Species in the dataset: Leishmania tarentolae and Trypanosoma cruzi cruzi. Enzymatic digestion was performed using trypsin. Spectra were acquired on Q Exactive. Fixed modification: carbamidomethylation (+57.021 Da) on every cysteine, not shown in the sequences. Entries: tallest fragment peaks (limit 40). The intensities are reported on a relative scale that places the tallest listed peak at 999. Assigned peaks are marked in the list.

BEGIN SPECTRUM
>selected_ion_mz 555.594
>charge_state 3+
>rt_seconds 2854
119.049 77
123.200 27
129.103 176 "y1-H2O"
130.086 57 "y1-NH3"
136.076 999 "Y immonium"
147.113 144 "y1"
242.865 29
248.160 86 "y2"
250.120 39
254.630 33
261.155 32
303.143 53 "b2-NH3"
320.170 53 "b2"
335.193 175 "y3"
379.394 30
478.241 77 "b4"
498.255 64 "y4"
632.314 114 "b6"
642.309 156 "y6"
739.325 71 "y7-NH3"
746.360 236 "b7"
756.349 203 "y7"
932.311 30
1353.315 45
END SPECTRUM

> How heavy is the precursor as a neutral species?
The value is 1663.760 Da, the product of (m/z − 1.00728) and 3.

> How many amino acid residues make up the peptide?
It has 15 residues.

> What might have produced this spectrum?
YRTGPGNYNSGYSTK
Posterior probability: 0.99

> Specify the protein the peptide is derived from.
Uncharacterized protein (LtaPh_1507700, A0A640KDV4, Leishmania tarentolae), residues 56 to 70.